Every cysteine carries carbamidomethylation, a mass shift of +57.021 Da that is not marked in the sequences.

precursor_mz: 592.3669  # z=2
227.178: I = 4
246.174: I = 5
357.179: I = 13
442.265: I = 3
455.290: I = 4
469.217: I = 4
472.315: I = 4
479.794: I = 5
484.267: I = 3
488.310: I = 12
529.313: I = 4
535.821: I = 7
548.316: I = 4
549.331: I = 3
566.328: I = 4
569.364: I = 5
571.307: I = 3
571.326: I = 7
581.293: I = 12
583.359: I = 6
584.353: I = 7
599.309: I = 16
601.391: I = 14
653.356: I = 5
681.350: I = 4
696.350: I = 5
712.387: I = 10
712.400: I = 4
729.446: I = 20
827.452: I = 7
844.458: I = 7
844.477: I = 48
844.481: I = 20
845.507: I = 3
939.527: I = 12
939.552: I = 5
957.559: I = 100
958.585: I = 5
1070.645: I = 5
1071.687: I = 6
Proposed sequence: LLLDQIELVK - 99%
Modifications: none | Formula: C55H98N12O16 | Calculated mass: 1182.7224 Da | Mass error: -2.6 ppm | Share of listed intensity explained: 60% | Bonds covered: 6 of 9
Assigned peaks: b2 at 227.178, internal LDQ at 357.179, b4 at 455.290, y4 at 488.310, y9++ at 535.821, b5-NH3 at 566.328, parent-H2O++ at 583.359, y5 at 601.391, y6 at 729.446, y7-NH3 at 827.452, y7 at 844.477, y8-H2O at 939.552, y8 at 957.559, y9 at 1070.645

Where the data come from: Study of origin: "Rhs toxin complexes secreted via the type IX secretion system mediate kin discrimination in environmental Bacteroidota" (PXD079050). The sample was taken from Chryseobacterium nematophagum. Protease: trypsin. Mass spectrometer: timsTOF HT.